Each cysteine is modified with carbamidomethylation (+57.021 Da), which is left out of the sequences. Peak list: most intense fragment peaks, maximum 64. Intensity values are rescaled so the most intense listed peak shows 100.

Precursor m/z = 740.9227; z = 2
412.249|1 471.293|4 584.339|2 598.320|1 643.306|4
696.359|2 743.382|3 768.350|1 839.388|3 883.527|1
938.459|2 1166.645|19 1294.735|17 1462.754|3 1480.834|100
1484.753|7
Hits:
  SVKPGEGLELPVGAK (fairly high)
Mods: none | Precursor mass error: +0.8 ppm | Intensity explained: 84% | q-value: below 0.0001 | Source protein: SH3 and multiple ankyrin repeat domains protein 2 (Shank2, Q80Z38) | Location: 1264-1278 | Order taken from the database: S1-V2, P4-E6, G7-L10, P11-K15
Peak annotations: 471.293 is y5 | 598.320 is b6 | 883.527 is y9 | 1166.645 is y12 | 1294.735 is y13 | 1480.834 is prec

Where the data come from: This one is from Mus musculus. Conditions of this sample: extract: BONCAT-labelled protein enrichment (DBCO beads). Cleaved with trypsin. Spectra from timsTOF Pro.